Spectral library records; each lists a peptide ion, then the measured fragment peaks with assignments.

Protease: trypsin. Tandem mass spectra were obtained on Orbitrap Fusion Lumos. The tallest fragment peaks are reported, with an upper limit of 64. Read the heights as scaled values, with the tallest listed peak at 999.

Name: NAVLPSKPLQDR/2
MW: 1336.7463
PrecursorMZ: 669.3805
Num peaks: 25
129.102 22
158.092 64 a2
175.119 41 y1
185.165 12
186.087 154 b2
216.133 11 internal SK
226.118 11
257.161 46 a3
267.144 12 b3-H2O
268.128 27 b3-NH3
285.155 391 b3
313.187 39 internal PSK
398.238 26 b4
628.341 142 y5
756.433 36 y6
766.406 23
843.465 62 y7
922.506 14 y8-H2O
923.492 31 y8-NH3
940.518 999 y8
1053.601 232 y9
1152.673 58 y10
1233.701 10
1320.727 19
1337.752 142 p
Confidence: very high, 99%